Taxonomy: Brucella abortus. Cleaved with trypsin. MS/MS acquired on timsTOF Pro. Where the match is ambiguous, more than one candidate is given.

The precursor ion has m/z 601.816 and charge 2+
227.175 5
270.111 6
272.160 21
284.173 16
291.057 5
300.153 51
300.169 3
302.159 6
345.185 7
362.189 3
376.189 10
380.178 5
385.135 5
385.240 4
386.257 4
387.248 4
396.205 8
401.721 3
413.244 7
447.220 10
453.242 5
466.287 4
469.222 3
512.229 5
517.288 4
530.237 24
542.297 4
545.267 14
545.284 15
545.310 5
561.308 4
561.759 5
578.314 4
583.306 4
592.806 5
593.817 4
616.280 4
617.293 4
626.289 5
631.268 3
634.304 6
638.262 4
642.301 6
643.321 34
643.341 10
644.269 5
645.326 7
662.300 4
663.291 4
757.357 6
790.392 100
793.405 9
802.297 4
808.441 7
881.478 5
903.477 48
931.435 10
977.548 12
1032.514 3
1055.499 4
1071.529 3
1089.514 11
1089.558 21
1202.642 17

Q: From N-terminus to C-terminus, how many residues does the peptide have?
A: A total of 10 residues.

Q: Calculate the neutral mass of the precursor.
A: 1201.617 Da, where the mass equals 2 times (m/z − 1.00728).

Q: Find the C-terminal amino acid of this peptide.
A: K (lysine).

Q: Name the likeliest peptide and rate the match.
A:
* LGEIFIDMHK	0.99

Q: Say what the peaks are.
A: a3 = 272.160 | y2 = 284.173 | b3 = 300.153 | b4 = 413.244 | internal GEIF = 447.220 | y4-18 = 512.229 | y4 = 530.237 | b5-18 = 542.297 | y9^2 = 545.267 | p-18^2 = 592.806 | y5-17 = 626.289 | y5 = 643.321 | y6 = 790.392 | y7 = 903.477 | y8 = 1032.514 | y9-18 = 1071.529 | y9 = 1089.558

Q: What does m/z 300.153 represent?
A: The peak at m/z 300.153 is the ion b3, which here means the first 3 residues (LGE), charge 1+.

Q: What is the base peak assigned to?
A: At m/z 790.392: y6, corresponding to the last 6 residues (FIDMHK), charge 1+.

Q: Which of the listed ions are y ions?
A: y2, y4, y5, y6, y7, y8 and y9.

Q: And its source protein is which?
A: Vitamin B12-dependent ribonucleotide reductase (BruAb1_1048, Q57D87), residues 1000 to 1009.